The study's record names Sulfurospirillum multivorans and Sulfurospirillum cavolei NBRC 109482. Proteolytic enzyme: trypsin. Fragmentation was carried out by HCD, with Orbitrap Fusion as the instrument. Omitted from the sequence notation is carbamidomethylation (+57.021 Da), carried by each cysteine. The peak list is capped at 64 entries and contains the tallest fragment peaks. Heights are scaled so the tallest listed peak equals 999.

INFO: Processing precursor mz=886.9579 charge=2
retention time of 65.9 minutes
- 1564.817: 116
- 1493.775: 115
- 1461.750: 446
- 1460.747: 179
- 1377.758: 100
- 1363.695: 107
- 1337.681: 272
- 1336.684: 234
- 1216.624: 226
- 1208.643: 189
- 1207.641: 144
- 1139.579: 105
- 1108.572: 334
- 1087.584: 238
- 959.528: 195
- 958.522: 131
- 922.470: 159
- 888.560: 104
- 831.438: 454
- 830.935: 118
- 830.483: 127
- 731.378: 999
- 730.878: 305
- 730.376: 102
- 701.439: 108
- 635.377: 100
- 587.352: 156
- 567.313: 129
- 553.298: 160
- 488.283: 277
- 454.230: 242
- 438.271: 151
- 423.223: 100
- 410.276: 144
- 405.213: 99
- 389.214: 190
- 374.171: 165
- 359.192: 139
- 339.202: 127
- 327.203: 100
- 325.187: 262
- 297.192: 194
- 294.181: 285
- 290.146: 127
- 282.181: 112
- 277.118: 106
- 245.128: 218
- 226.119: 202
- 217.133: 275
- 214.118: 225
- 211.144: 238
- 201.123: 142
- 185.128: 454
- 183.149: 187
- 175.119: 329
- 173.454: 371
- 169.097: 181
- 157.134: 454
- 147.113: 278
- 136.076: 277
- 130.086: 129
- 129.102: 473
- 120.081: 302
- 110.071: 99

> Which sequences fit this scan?
ALEPFEQEELVVVDR (high, 99%)

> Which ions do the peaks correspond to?
120.081 (Imm-F) | 157.134 (a2+) | 175.119 (y1+) | 185.128 (b2+) | 290.146 (y2+) | 389.214 (y3+) | 488.283 (y4+) | 587.352 (y5+) | 730.376 (y12++) | 958.522 (y8+)
Apparently also in the isolation window: IPAGVEVSVNGDLVEFK/2 at m/z 886.98, with 147.113 (y1+) | 211.144 (b2+) | 282.181 (b3+) | 294.181 (y2+) | 339.202 (b4+) | 423.223 (y3+) | 438.271 (b5+) | 567.313 (b6+) | 635.377 (y5+)